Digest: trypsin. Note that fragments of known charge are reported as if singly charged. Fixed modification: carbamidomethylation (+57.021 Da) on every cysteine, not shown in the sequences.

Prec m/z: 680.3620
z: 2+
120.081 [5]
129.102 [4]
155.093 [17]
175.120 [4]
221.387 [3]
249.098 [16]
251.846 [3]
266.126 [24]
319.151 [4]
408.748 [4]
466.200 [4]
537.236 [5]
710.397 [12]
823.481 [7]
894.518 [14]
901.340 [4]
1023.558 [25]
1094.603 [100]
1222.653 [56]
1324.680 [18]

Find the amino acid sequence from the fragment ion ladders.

From precursor m/z 680.3620 and charge 2+, the neutral mass comes to 1358.709 Da.

y series (read from the C-terminus; start 19.018, water plus a proton):
y1 175.120: +156.102 = R
y? 710.397: +535.277 = residues left unassigned
y? 823.481: +113.084 = L/I
y? 894.518: +71.037 = A
y? 1023.558: +129.040 = E
y? 1094.603: +71.045 = A
y? 1222.653: +128.050 = Q
End of the y ladder to MH+: 137.06 = H

With a proton (1.007) as the starting point, the b ladder from the N-terminus reads:
b2 266.126: +265.119 = a gap, perhaps H + Q
b4 466.200: +200.074 = a gap, perhaps A + E
b5 537.236: +71.036 = A

Combined: HQAEAL<gap 535.277>R. These steps give only the mass of each gap. Any L could be I.

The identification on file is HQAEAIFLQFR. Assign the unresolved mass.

Gap 535.277 -> FLQF (535.279)
Calculated mass 1358.710 Da; observed 1358.709 Da.

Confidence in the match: firm
Identified fragments: 1094.60 (y9); 1222.65 (y10); 1023.56 (y8); 266.13 (b2); 249.10 (b2-NH3); 894.52 (y7); 710.40 (y5); 823.48 (y6); 537.24 (b5); 120.08 (immonium F); 175.12 (y1); 319.15 (b3-H2O); 466.20 (b4)